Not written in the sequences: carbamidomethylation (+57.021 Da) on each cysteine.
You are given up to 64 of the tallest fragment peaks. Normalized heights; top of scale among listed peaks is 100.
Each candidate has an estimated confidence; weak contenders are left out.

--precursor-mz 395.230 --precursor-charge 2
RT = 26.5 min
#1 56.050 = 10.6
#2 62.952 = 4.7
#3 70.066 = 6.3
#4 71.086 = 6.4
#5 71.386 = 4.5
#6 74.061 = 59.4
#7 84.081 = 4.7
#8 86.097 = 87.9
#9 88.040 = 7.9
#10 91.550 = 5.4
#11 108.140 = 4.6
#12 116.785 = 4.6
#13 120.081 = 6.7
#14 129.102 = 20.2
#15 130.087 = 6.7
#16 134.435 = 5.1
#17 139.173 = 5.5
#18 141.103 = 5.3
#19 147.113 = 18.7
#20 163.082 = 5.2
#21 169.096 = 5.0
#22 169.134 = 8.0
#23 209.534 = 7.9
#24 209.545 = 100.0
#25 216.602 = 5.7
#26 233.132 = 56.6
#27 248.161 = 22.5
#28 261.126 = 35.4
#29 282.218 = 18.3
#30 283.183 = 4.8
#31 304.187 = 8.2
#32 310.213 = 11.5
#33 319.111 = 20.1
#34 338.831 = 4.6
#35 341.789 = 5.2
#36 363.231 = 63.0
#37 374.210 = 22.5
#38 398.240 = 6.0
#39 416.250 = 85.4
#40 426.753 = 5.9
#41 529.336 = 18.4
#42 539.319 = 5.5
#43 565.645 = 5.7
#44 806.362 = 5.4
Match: M(ox)LIPATK
Estimated confidence: confident, 98%
Close rivals: none close
Modifications: oxidation on M1; Monoisotopic mass: 788.4466 Da; Cleavages seen: 4 of 6; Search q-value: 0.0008; Protein: DNA-binding protein HU (hup, P73418); Location: 75-81; Order not fixed by the main ion series: M1-L2, P4-A5
What each peak is: Imm-P (70.07), Imm-T (74.06), Imm-K-NH3 (84.08), Imm-L/I (86.10), y1-H2O (129.10), y1-NH3 (130.09), internal PA-CO (141.10), y1 (147.11), internal PA (169.10), a2 (233.13), y2 (248.16), b2 (261.13), b3-CH4SO (310.21), p-CH4SO(2+) (363.23), b3 (374.21), y4-H2O (398.24), y4 (416.25), y5 (529.34)

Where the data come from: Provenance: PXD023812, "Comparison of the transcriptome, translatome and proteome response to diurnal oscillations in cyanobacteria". The sample originates from Synechocystis sp. PCC 6803 substr. GT-I. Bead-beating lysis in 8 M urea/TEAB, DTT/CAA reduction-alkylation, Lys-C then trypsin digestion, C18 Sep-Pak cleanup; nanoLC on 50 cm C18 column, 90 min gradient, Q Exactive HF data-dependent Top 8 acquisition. The protein sample was treated with trypsin for digestion. Acquired on Q Exactive HF with HCD.